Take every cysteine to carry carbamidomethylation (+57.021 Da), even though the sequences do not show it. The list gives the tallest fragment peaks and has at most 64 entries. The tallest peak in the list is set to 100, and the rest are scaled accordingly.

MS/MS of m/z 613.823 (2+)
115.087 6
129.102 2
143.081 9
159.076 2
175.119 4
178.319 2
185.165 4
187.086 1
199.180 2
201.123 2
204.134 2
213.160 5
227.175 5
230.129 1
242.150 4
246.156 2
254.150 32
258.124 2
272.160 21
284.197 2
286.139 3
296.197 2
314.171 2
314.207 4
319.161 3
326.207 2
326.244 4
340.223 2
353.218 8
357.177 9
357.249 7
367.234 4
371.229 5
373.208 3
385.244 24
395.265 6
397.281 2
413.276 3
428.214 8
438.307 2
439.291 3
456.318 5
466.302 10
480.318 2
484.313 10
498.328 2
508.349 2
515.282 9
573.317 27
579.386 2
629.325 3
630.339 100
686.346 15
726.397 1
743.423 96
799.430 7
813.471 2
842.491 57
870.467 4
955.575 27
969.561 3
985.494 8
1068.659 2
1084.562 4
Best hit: [Carbamyl]-VVDALGNPVDGK
Reliability: weak
Ions assigned: 204.134 -> y(2) +GK | 319.161 -> y(3) +D | 515.282 -> y(5) +PV | 629.325 -> y(6) +N | 686.346 -> y(7) +G | 799.430 -> y(8) +L | 870.467 -> y(9) +A | 985.494 -> y(10) +D | 1084.562 -> y(11) +V | 143.081 -> b(1) +[Carbamyl]-V | 242.150 -> b(2) +V | 357.177 -> b(3) +D | 428.214 -> b(4) +A | 129.102 -> y(1)-H2O | 115.087 -> a(1)

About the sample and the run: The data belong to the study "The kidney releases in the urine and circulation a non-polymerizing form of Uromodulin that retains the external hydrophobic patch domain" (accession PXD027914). Immunoprecipitation with anti-THP+EHP antibody; urea denaturation, TCEP reduction, chloroacetamide alkylation, PNGase F deglycosylation, trypsin/LysC or chymotrypsin digestion, C18 cleanup; Orbitrap Fusion Lumos (CID or EThcD) or Exploris 480 with FAIMS. The protease here was trypsin. Peptide fragmentation: HCD.